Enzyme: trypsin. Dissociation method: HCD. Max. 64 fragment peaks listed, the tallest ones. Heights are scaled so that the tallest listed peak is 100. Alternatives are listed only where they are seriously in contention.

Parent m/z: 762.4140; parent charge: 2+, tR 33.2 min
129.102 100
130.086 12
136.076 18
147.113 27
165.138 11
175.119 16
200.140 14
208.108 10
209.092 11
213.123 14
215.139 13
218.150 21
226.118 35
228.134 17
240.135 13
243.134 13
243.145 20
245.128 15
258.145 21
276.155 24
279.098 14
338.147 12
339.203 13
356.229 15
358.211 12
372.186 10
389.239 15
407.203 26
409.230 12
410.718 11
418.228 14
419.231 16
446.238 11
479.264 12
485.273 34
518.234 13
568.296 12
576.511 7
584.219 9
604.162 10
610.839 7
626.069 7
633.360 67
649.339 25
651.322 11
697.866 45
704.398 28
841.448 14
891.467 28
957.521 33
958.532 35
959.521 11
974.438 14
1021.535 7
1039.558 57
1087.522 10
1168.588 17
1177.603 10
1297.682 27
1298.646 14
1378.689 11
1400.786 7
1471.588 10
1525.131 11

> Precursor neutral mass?
(m/z − 1.00728) × 2 = 1522.813 Da.

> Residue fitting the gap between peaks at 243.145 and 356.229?
Measured gap 113.084 versus residue mass 113.084: a match to leucine or isoleucine (L/I).

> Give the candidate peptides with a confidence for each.
KNIEPTHAPFIEK, 99%

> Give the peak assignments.
y1-H2O at 129.102, y1-NH3 at 130.086, y1 at 147.113, b2-NH3 at 226.118, b2 at 243.145, y2-H2O at 258.145, y2 at 276.155, b3-NH3 at 339.203, b3 at 356.229, PFI internal at 358.211, y3 at 389.239, PTHA internal at 407.203, b7^2+ at 410.718, b8^2+ at 446.238, b4 at 485.273, b10^2+ at 568.296, y5 at 633.360, PTHAPF internal at 651.322, y6 at 704.398, y7 at 841.448, b8 at 891.467, y9 at 1039.558, y12-NH3 at 1378.689